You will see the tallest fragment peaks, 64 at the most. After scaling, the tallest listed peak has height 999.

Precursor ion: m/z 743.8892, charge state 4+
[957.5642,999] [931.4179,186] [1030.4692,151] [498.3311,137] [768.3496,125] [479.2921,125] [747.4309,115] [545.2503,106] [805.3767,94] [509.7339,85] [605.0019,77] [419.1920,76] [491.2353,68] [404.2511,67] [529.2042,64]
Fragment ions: y(4) (404.2511); y(7) +ETL (747.4309); y(9) +PI (957.5642); y(9)^2 (479.2921); b(4) (419.1920); b(8) (805.3767)
Call: AFAEALDSVPMALAENSGLQPIETLSAVK
Chance of being right: 60%
Competing matches: none close
Observed mass: 2971.528 Da

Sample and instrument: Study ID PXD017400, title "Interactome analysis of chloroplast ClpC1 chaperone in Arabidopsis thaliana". Sampled organism(s): Arabidopsis thaliana. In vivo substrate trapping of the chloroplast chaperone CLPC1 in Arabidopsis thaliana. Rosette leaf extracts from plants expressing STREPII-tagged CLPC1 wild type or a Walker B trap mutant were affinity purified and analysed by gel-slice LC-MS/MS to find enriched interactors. Cleaved with trypsin. These spectra were measured on Q Exactive.